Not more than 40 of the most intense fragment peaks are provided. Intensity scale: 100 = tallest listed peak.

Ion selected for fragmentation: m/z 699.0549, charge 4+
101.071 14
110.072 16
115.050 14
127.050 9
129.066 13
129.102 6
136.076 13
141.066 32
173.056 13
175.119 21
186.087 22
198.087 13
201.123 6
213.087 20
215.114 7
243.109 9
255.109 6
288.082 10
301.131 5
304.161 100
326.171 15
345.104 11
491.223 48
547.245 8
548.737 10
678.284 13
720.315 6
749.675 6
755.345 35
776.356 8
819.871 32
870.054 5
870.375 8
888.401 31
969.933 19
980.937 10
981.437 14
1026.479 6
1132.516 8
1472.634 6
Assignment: GGAGN[Deamidated]GDPDLYHSLINDDYRDQDER (confidence 95%)
Monoisotopic mass: 2792.1910 Da; Precursor mass error: -0.2 ppm; Share of listed intensity explained: 82%; Backbone bonds with an ion: 14 of 24; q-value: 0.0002; Protein: FI21118p1 (Dmel\CG4887, Q9VPY4); Taxon: Drosophila melanogaster; Measured neutral mass: 2792.190 Da; Order taken from the database: N5-D7, P8-D9, L14-D17, Y19-D21, Q22-D23
Labelled peaks:
y1 +R 175.119
y2 +E 304.161
y4 +QD 547.245
y7 +YRD 981.437
y7^2+ 491.223
y8^2+ +D 548.737
y12^2+ 776.356
y13^2+ +S 819.871
y14^2+ +H 888.401
y15^2+ +Y 969.933
y16^2+ +L 1026.479
y18^2+ +PD 1132.516
y18^3+ 755.345
b2 +GG 115.050
b3 +A 186.087
b4 +G 243.109
a4 215.114
internal GA 129.066
internal GN[Deamidated] 173.056
internal SL 201.123
internal DP 213.087
internal N[Deamidated]GD 288.082
internal YH 301.131
internal PDL 326.171
internal NDD 345.104
immonium Q 101.071
immonium H 110.072
immonium Y 136.076

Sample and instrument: Sample: Drosophila melanogaster. The enzyme used for digestion was trypsin. Precursors were fragmented using HCD; instrument: Q Exactive.